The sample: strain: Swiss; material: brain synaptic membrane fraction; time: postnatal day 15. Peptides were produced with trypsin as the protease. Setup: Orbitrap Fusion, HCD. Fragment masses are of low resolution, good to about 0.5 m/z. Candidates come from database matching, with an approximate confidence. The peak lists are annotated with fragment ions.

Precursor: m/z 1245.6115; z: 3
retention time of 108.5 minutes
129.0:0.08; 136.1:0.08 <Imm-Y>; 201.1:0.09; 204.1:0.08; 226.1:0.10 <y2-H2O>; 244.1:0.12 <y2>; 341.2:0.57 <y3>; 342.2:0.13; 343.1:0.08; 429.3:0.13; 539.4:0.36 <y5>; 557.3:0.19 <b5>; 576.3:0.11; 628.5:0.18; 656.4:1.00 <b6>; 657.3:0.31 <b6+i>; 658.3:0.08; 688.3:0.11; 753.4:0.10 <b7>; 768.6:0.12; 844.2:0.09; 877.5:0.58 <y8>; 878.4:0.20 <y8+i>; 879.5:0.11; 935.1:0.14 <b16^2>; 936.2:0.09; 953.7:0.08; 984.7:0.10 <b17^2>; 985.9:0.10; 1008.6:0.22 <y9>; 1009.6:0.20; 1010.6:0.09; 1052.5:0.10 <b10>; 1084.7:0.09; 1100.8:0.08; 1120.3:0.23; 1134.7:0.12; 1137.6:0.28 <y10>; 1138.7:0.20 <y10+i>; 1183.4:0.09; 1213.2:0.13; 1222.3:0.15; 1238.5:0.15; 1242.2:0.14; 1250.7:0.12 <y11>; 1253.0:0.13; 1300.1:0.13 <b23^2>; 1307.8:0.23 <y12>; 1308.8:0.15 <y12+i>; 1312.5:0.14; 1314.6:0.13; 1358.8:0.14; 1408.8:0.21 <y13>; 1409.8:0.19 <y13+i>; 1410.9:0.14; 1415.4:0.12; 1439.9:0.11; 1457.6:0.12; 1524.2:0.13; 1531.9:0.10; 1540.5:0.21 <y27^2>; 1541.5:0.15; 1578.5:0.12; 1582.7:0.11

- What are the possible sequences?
  KAEEVVPPAMYQFSQYVCQQTGLEMPQLPTPPK, firm

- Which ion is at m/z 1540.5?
  m/z: 1540.5 | Ion: y27^2 | Description: the last 27 residues (PPAMYQFSQYVCQQTGLEMPQLPTPPK), charge 2+

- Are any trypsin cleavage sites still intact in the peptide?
  No cut occurred after K1, so the count is 1.